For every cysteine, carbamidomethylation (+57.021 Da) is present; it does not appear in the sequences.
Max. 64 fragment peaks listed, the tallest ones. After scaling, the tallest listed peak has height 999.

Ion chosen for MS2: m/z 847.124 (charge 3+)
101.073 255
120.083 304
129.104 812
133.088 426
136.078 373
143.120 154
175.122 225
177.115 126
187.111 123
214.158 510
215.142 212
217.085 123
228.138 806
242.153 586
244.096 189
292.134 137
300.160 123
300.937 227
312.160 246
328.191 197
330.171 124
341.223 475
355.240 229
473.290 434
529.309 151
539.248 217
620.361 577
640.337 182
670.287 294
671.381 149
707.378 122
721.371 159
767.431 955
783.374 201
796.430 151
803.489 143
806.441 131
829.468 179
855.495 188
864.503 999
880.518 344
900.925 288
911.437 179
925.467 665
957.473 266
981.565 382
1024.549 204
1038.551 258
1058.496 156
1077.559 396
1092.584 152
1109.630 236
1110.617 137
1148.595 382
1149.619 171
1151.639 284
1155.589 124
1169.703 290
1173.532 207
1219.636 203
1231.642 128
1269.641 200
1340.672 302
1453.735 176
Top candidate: EIKPVSYQLNEEQTLFFGGLAR, high
Molecular formula: C116H179N29O35
Cleavages seen: 7 of 21
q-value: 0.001
Organism: Brochothrix thermosphacta
Neutral mass: 2538.350 Da
Order not shown by the fragments: E1-E12, G18-A21
Marked peaks: immonium Q = 101.073, immonium F = 120.083, immonium Y = 136.078, y(1) = 175.122, b(3)-H2O 2+ = 177.115, a(2) = 215.142, internal GGL = 228.138, internal GLA = 242.153, y(5) = 473.290, y(6) = 620.361, y(7) = 767.431, y(8) = 880.518, y(9) = 981.565, y(10) = 1109.630
Looks chimeric with: VDIFAAGDVVDVTGTSK, 2+, precursor 847.45. Ions: b(3) = 328.191, y(8) = 806.441, y(11) = 1077.559, y(12) = 1148.595, y(13) = 1219.636

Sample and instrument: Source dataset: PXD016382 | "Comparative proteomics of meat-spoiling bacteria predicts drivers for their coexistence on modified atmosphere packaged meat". Sample conditions: material: bacterial cells; medium: meat simulation medium; time: exponential growth phase. The enzyme used for digestion was trypsin. Instrument and fragmentation method: Q Exactive HF-X, HCD.